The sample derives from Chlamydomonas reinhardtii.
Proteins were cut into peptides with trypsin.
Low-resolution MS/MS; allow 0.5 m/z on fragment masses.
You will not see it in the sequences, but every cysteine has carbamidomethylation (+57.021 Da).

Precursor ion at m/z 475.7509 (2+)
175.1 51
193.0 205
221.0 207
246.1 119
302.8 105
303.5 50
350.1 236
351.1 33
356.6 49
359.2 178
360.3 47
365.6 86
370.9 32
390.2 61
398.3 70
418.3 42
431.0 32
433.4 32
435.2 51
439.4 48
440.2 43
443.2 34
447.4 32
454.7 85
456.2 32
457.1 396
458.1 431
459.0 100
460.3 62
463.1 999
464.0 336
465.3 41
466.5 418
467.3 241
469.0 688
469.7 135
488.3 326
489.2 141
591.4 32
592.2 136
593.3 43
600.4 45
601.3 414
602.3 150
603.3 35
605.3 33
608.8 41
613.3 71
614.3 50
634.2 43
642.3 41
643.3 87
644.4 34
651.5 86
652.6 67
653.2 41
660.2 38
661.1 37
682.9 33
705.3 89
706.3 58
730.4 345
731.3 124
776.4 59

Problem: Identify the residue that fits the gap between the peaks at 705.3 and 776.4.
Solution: The observed gap, 71.1, agrees with the residue mass of alanine (A), 71.0.

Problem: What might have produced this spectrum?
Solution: GYEIELAR
Confidence in the match: 0.99

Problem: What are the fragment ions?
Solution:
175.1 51 y1
193.0 205 a2
221.0 207 b2
246.1 119 y2
302.8 105 none
303.5 50 none
350.1 236 b3
351.1 33 b3 13C
356.6 49 none
359.2 178 y3
360.3 47 y3 13C
365.6 86 y6(2+)
370.9 32 none
390.2 61 none
398.3 70 none
418.3 42 none
431.0 32 none
433.4 32 none
435.2 51 a4
439.4 48 none
440.2 43 none
443.2 34 none
447.4 32 none
454.7 85 none
456.2 32 none
457.1 396 none
458.1 431 none
459.0 100 none
460.3 62 none
463.1 999 b4
464.0 336 b4 13C
465.3 41 none
466.5 418 precursor-18(2+)
467.3 241 none
469.0 688 none
469.7 135 none
488.3 326 y4
489.2 141 y4 13C
591.4 32 none
592.2 136 b5
593.3 43 b5 13C
600.4 45 none
601.3 414 y5
602.3 150 y5 13C
603.3 35 none
605.3 33 none
608.8 41 none
613.3 71 none
614.3 50 none
634.2 43 none
642.3 41 none
643.3 87 none
644.4 34 none
651.5 86 none
652.6 67 none
653.2 41 none
660.2 38 none
661.1 37 none
682.9 33 none
705.3 89 b6
706.3 58 none
730.4 345 y6
731.3 124 y6 13C
776.4 59 b7